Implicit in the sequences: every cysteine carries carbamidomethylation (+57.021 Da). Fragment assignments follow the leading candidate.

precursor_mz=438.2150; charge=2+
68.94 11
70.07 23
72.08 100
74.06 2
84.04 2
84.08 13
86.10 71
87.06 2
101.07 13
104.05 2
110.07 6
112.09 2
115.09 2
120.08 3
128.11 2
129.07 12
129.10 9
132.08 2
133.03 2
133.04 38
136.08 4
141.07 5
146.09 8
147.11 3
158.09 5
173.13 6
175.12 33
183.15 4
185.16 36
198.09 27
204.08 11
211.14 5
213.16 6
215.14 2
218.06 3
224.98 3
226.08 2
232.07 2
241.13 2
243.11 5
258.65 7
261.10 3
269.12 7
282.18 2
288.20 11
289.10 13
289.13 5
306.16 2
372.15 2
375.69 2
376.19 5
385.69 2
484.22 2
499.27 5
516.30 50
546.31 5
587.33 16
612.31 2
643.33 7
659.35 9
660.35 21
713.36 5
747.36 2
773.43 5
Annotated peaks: Imm-P 70.07 | Imm-L/I 86.10 | a2 101.07 | Imm-M 104.05 | Imm-R-17 112.09 | b2 129.07 | Imm-C(cam) 133.04 | y1-17 158.09 | y1 175.12 | y4(2+) 258.65 | a3 261.10 | internal APL 282.18 | b3 289.10 | y2-17 289.13 | y2 306.16 | y4-17 499.27 | y4 516.30 | y5 587.33 | y6 747.36
ID: AGCAPLMR
Estimated confidence: 98%
Next best: none close
Modified residues: only the fixed ones
Chemical formula: C35H62N12O10S2
Mass error: +0.1 ppm
Share of listed intensity explained: 45%
Bonds covered: 5 of 7
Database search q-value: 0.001
Species: Homo sapiens
Precursor neutral mass: 874.415 Da

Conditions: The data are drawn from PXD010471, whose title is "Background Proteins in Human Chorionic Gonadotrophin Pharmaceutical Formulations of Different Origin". Material from Homo sapiens was analysed. The protein sample was treated with trypsin for digestion. Mass spectrometer Q Exactive, fragmentation HCD.